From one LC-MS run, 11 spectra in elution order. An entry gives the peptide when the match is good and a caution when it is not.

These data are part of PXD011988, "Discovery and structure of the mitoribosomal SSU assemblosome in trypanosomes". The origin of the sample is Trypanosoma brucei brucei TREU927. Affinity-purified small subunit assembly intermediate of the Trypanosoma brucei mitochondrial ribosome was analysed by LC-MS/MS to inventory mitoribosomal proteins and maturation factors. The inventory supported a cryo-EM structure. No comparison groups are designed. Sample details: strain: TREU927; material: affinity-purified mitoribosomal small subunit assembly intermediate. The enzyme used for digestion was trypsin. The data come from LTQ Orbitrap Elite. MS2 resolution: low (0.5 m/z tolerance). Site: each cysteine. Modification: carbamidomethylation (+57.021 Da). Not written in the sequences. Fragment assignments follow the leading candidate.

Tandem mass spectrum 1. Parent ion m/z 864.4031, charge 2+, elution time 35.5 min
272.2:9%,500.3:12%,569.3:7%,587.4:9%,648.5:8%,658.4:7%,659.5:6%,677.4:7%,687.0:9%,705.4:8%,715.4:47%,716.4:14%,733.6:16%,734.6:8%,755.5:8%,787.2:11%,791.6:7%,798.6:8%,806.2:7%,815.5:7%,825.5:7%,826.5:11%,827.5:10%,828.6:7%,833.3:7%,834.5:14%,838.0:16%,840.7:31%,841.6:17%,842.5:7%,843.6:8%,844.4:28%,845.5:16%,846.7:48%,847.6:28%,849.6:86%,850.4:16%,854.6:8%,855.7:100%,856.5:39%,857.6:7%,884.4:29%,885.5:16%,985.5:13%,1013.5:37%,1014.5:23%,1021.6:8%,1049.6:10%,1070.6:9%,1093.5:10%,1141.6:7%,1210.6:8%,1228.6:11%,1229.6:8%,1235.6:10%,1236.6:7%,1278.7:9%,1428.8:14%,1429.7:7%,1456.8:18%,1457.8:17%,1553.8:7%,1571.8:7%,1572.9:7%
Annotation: 272.2 is y2 +PR, 500.3 is y4 +PM, 587.4 is y5 +S, 658.4 is y6 +A, 715.4 is y7 +G, 844.4 is y8 +E, 648.5 is y12(2+), 1571.8 is y14 +YL, 884.4 is b8, 1013.5 is b9 +E, 1070.6 is b10 +G, 1141.6 is b11 +A, 1228.6 is b12 +S, 1456.8 is b14 +PM, 569.3 is y5-H2O, 826.5 is y8-H2O, 1210.6 is b12-H2O, 705.4 is a7, 985.5 is a9, 855.7 is p-H2O(2+), 845.5 is y8 isotope, 885.5 is b8 isotope, 1014.5 is b9 isotope, 1229.6 is b12 isotope, 1457.8 is b14 isotope, 1572.9 is y14 isotope
Sequences that fit:
1. VGYLSVNEEGASPMPR plus a sodium ion in place of a proton (+21.982 Da), site not determined 0.90
Observed mass: 1726.792 Da

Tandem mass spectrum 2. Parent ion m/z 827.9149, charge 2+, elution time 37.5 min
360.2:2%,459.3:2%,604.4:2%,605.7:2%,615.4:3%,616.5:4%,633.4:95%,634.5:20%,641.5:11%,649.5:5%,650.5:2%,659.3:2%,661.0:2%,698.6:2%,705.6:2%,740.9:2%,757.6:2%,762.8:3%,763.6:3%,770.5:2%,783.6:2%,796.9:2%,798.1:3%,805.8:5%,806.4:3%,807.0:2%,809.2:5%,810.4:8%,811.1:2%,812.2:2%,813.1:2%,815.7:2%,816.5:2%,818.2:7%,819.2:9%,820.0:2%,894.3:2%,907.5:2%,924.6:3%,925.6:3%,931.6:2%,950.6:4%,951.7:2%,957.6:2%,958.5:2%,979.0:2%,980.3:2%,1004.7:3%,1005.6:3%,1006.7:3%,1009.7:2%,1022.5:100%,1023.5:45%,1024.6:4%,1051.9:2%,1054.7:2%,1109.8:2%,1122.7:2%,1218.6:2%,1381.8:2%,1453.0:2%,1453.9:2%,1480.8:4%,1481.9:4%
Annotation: nothing assigned
Sequences that fit: unidentified
Observed mass: 1653.815 Da

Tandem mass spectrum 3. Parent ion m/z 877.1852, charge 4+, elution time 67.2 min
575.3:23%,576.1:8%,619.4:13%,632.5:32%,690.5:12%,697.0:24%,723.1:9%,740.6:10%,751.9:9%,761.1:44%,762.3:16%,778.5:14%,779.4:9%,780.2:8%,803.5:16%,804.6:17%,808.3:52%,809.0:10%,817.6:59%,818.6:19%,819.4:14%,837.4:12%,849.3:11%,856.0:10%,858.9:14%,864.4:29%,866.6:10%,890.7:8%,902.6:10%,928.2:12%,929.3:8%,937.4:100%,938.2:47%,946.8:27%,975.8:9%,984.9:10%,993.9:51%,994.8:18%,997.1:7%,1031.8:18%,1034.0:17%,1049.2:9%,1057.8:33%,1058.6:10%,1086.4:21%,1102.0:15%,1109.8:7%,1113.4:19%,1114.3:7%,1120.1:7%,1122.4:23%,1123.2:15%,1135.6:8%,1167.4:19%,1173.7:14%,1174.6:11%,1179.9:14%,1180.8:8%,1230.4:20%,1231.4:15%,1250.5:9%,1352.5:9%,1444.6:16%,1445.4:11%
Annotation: 575.3 is y4, 690.5 is y5 +D, 803.5 is y6 +L, 1173.7 is y9 +PCL, 1444.6 is y11 +RD, 993.9 is y16(2+), 1057.8 is y17(2+) +Q, 1122.4 is y18(2+) +E, 1179.9 is y19(2+) +D, 1230.4 is y20(2+) +T, 890.7 is y22(3+) +PL, 1034.0 is y26(3+), 837.4 is b7, 632.5 is b11(2+), 697.0 is b12(2+) +E, 761.1 is b13(2+) +Q, 817.6 is b14(2+) +I, 1109.8 is b19(2+), 808.3 is b14-H2O(2+) or y13(2+), 937.4 is y15(2+) or b16-H2O(2+), 576.1 is y4 isotope, 1174.6 is y9 isotope
Sequences that fit:
1. LHRPN[Deamidated]MSPLTDEQIEEGLRDPCLLDTLWR 0.75
2. LHR[Deamidated]PNMSPLTDEQIEEGLRDPCLLDTLWR 0.15
Too few site-determining ions to place the modification firmly.
Observed mass: 3504.712 Da

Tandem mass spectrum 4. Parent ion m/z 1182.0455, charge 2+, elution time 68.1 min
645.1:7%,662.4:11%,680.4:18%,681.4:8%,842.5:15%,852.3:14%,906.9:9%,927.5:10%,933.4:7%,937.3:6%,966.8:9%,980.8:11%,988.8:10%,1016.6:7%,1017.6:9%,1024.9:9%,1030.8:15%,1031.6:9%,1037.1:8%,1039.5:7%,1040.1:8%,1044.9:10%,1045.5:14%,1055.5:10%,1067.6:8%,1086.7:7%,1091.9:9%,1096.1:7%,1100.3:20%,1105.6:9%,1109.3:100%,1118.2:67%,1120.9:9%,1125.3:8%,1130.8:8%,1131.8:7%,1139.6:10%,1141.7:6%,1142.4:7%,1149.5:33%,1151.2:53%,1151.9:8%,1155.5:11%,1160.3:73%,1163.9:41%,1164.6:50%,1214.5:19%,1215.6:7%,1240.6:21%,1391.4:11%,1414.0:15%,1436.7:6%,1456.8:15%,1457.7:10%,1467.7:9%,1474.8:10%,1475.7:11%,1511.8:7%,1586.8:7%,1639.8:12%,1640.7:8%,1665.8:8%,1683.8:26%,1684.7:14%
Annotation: 680.4 is y5, 852.3 is y7 +GD, 1149.5 is y10 +PTV, 1436.7 is y13 +ASE, 1039.5 is y18(2+), 645.1 is b5, 927.5 is b7 +ED[Cation:K], 1214.5 is b10 +ASE, 1511.8 is b13 +PTV, 1683.8 is b15 +GD, 662.4 is y5-H2O, 1067.6 is b9-H2O, 1665.8 is b15-H2O, 681.4 is y5 isotope, 1215.6 is b10 isotope, 1684.7 is b15 isotope
Sequences that fit:
1. WVVLFEDASEPTVGDEYLQK plus a potassium ion in place of a proton (+37.956 Da), site not determined 0.40
Observed mass: 2362.076 Da

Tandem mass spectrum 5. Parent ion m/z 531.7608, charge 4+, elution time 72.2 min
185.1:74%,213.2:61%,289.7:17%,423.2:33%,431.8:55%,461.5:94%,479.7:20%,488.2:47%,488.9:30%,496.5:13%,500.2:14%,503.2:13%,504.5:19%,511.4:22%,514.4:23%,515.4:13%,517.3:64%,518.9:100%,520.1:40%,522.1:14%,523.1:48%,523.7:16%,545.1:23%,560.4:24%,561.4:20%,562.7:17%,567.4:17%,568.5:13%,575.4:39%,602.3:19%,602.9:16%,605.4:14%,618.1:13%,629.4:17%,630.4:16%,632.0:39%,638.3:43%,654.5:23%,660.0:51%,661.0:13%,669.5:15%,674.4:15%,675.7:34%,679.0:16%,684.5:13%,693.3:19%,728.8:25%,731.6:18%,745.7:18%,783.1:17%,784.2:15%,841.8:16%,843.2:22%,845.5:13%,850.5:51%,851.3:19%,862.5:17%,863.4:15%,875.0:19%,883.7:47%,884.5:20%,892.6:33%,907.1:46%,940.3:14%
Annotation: nothing assigned
Sequences that fit: unknown
Observed mass: 2123.014 Da

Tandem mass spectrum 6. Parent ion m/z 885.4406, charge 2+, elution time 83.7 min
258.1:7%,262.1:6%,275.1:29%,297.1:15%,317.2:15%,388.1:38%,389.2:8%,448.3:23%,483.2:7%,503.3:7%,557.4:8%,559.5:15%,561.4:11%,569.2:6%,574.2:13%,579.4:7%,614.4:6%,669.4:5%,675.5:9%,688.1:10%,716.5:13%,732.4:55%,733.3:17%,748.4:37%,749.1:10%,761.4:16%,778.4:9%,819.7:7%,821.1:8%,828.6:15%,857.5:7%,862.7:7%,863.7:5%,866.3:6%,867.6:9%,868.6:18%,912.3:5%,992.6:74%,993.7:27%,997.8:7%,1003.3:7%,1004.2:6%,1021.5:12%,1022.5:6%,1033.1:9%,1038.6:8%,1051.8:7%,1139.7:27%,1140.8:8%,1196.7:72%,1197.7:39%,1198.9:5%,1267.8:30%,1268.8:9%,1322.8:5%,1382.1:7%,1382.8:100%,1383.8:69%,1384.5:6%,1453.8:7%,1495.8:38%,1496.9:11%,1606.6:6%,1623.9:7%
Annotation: 317.2 is y3 +GLK, 448.3 is y4 +M, 561.4 is y5 +L, 675.5 is y6 +N, 732.4 is y7 +G, 992.6 is y9 +LF, 1139.7 is y10 +F, 1196.7 is y11 +G, 1267.8 is y12 +A, 1382.8 is y13 +N[Deamidated], 1495.8 is y14 +I, 748.4 is y14(2+), 828.6 is y15(2+) +C, 275.1 is b2 +NC, 388.1 is b3 +I, 503.3 is b4 +N[Deamidated], 574.2 is b5 +A, 778.4 is b7 +GF, 1038.6 is b9 +LF, 1322.8 is b12 +GNL, 1453.8 is b13 +M, 1623.9 is b15 +GL, 258.1 is b2-NH3, 557.4 is b5-NH3, 761.4 is b7-NH3, 1021.5 is b9-NH3, 1606.6 is b15-NH3, 389.2 is b3 isotope, 733.3 is y7 isotope, 993.7 is y9 isotope, 1022.5 is b9-NH3 isotope, 1140.8 is y10 isotope, 1197.7 is y11 isotope, 1268.8 is y12 isotope, 1383.8 is y13 isotope, 1496.9 is y14 isotope
Sequences that fit:
1. NCIN[Deamidated]AGFLFGNLMGLK 0.98
Mods: deamidation on N4 | Calculated monoisotopic mass: 1768.8640 Da | Intensity explained: 80% | Bonds covered: 13 of 15 | Observed mass: 1768.867 Da | Residues the ladder does not order: L8-F9, G14-L15

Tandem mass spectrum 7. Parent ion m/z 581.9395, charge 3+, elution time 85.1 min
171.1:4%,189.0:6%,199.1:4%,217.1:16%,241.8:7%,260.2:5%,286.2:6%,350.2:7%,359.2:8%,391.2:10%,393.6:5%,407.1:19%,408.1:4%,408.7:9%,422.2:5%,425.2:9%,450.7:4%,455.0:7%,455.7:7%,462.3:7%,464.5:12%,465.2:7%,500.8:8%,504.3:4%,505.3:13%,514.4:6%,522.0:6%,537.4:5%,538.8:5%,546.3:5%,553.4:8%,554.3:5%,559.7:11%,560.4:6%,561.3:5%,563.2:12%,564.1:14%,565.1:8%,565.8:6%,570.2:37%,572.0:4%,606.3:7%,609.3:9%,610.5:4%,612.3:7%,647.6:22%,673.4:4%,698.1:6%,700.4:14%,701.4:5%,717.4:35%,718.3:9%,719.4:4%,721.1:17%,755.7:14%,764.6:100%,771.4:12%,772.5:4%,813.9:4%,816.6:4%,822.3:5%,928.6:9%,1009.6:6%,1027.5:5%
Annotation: 407.1 is y3 +TMR, 570.2 is y4 +Y, 717.4 is y5 +F, 816.6 is y6 +V, 408.7 is y6(2+), 500.8 is y8(2+) +LA, 647.6 is y11(2+) +AE[Cation:Na]A, 721.1 is y12(2+) +F, 764.6 is y13(2+) +S, 217.1 is b2 +TD, 673.4 is b6, 928.6 is b9 +ALA, 464.5 is b9(2+), 1027.5 is b10 +V, 514.4 is b10(2+), 700.4 is y5-NH3, 199.1 is b2-H2O, 505.3 is b10-H2O(2+), 189.0 is a2, 408.1 is y3 isotope, 701.4 is y5-NH3 isotope, 718.3 is y5 isotope
Sequences that fit:
1. TDSFAEALAVFYTMR with a sodium ion in place of a proton (+21.982 Da); the site is not settled 0.90
Observed mass: 1742.797 Da

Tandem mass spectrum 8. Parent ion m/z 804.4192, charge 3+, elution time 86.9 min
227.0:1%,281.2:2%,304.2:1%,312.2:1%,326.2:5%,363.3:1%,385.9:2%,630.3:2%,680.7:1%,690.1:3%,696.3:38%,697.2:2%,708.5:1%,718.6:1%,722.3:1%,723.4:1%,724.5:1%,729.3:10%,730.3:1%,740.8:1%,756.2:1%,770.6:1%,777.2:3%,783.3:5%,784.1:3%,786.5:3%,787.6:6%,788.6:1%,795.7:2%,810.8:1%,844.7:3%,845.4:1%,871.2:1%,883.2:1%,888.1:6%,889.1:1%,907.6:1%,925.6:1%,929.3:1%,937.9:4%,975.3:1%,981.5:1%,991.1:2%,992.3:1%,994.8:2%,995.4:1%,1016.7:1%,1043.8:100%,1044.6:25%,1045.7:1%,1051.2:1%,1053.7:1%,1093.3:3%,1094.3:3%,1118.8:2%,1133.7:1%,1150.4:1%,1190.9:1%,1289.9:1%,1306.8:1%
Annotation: 385.9 is y6(2+), 696.3 is y12(2+), 844.7 is y15(2+) +PLS, 888.1 is y16(2+) +S, 937.9 is y17(2+) +V, 1043.8 is y19(2+) +PD, 1093.3 is y20(2+) +V, 326.2 is b3 +LLV
Sequences that fit:
1. LLVPDVSPLSPTAESLLSM[Oxidation]FEK, carrying a sodium ion in place of a proton (+21.982 Da) at an undetermined site 0.90
Observed mass: 2410.236 Da

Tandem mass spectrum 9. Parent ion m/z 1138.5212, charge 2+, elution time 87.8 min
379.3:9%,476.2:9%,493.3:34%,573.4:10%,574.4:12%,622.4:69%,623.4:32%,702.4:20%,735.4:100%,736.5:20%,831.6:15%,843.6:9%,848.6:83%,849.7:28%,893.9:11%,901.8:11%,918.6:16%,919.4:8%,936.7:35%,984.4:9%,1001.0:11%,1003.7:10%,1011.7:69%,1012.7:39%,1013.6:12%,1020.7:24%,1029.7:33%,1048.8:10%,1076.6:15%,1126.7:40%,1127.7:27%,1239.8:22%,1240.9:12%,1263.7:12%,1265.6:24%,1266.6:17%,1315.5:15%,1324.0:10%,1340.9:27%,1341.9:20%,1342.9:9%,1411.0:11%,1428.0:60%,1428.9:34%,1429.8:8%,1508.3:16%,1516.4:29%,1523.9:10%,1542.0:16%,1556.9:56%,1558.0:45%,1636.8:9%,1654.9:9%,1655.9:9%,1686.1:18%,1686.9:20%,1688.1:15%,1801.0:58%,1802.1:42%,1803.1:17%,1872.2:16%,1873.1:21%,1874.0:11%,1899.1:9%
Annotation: 379.3 is y3 +FGR, 493.3 is y4 +N, 622.4 is y5 +E, 735.4 is y6 +L, 848.6 is y7 +L, 1011.7 is y8 +Y, 1126.7 is y9 +D, 1239.8 is y10 +L, 1340.9 is y11 +T, 1428.0 is y12 +S, 1556.9 is y13 +E, 1686.1 is y14 +E, 843.6 is y14(2+), 1801.0 is y15 +N[Deamidated], 1872.2 is y16 +A, 1029.7 is y18(2+) +GE, 476.2 is b5, 1265.6 is b12, 1542.0 is b14 +YL, 1654.9 is b15 +L, 573.4 is b6-H2O, 574.4 is b6-NH3, 702.4 is b7-H2O, 918.6 is b9-H2O, 1523.9 is b14-H2O, 1636.8 is b15-H2O, 831.6 is b8-H2O or y7-NH3, 936.7 is y16(2+) or b9, 1020.7 is y18-H2O(2+) or b10-NH3, 623.4 is y5 isotope, 736.5 is y6 isotope, 1012.7 is y8 isotope, 1127.7 is y9 isotope, 1240.9 is y10 isotope, 1266.6 is b12 isotope, 1341.9 is y11 isotope, 1428.9 is y12 isotope, 1558.0 is y13 isotope, 1655.9 is b15 isotope, 1686.9 is y14 isotope, 1802.1 is y15 isotope, 1873.1 is y16 isotope
Sequences that fit:
1. FAGEAN[Deamidated]EESTLDYLLENFGR 0.95
Mods: deamidation on N6 | Calculated monoisotopic mass: 2275.0281 Da | Intensity explained: 81% | Bonds covered: 15 of 19 | Observed mass: 2275.028 Da | Residues the ladder does not order: F1-A2, G3-E4, F18-R20

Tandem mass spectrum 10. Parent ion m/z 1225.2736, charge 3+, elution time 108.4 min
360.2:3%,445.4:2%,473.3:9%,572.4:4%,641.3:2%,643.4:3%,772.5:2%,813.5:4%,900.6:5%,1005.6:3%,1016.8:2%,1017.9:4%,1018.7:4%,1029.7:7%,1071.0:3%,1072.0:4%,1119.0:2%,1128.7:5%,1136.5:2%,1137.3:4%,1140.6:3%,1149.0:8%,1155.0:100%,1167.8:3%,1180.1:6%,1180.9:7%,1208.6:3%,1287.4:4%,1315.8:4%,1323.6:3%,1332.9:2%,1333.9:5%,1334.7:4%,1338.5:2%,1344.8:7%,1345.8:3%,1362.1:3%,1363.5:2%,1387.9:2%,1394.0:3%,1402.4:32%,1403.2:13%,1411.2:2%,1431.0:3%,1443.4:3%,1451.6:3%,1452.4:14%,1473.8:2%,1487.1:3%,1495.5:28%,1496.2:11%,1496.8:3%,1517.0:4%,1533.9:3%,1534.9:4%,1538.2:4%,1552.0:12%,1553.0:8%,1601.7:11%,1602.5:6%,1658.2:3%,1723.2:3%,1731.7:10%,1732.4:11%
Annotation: 360.2 is y3 +QGR, 643.4 is y6 +AVL, 813.5 is y8 +GL, 900.6 is y9 +S, 1029.7 is y10 +E, 1128.7 is y11 +V, 1005.6 is y19(2+), 1071.0 is y20(2+) +M, 1136.5 is y21(2+) +M, 1180.1 is y22(2+) +S, 1287.4 is y24(2+) +LT, 1344.8 is y25(2+) +D, 1402.4 is y26(2+) +D, 1451.6 is y27(2+) +V, 1495.5 is y28(2+) +S, 1731.7 is y32(2+), 772.5 is b7, 1315.8 is b12, 1533.9 is b14 +SM, 1387.9 is b25(2+), 473.3 is y4 or b4, 1552.0 is y29(2+) or b29(2+), 1601.7 is y30(2+) or b30(2+), 1534.9 is b14 isotope
Sequences that fit:
1. IVPYVLSVDDLTSMMCTAVQNGEVESGLAVLQGR plus a sodium ion in place of a proton (+21.982 Da), site not determined 0.90
Observed mass: 3672.799 Da

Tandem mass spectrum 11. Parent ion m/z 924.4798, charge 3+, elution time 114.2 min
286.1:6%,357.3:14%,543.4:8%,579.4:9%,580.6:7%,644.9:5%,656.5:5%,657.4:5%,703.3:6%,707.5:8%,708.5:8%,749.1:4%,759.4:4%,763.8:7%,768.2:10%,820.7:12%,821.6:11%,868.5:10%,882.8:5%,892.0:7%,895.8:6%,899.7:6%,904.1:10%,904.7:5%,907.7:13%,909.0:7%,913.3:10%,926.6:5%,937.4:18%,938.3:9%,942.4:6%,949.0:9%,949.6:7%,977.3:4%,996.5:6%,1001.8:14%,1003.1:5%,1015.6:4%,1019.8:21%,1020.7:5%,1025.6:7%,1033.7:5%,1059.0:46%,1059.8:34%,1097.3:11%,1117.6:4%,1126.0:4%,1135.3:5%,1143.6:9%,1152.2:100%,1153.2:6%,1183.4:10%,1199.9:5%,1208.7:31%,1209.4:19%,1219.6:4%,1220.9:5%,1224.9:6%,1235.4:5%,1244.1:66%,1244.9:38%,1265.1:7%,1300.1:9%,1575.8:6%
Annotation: nothing assigned
Sequences that fit: unidentified
Observed mass: 2770.418 Da